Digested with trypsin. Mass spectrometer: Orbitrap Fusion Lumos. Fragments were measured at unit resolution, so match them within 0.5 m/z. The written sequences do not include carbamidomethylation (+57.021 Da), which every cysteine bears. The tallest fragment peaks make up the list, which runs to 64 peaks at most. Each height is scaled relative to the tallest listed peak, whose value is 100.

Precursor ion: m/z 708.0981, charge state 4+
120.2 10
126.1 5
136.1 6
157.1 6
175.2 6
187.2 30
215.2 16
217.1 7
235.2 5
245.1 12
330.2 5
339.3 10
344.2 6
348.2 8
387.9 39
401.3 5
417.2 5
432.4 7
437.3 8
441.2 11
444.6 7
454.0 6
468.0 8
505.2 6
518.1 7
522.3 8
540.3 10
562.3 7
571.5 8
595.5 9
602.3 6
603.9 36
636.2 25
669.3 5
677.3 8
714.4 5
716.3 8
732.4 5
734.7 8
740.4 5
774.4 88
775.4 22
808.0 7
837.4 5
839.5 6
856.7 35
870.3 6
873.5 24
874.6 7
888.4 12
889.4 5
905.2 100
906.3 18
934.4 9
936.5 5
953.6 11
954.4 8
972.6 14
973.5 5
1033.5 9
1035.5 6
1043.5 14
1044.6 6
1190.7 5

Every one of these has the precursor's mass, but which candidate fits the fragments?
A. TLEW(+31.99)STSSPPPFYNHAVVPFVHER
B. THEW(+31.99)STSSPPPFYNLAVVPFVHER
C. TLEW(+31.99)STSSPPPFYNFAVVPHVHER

C
A count of matched b and y ions gives 18 for A, 11 for B and 27 for C.

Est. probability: 90%
Fragment ions: {"175.2": "y1+", "441.2": "y3+", "540.3": "y4+", "677.3": "y5+", "339.3": "y5++", "774.4": "y6+", "387.9": "y6++", "873.5": "y7+", "437.3": "y7++", "972.6": "y8+", "1043.5": "y9+", "1190.7": "y10+", "734.7": "y12++", "808.0": "y13++", "856.7": "y14++", "571.5": "y14+++", "905.2": "y15++", "603.9": "y15+++", "953.6": "y16++", "636.2": "y16+++", "215.2": "b2+", "344.2": "b3+", "562.3": "b4+", "837.4": "b7+", "157.1": "y1-H2O+", "732.4": "b6-H2O+", "187.2": "a2+", "120.2": "Imm-F", "136.1": "Imm-Y", "775.4": "y6+ isotope", "874.6": "y7+ isotope", "973.5": "y8+ isotope", "1044.6": "y9+ isotope"}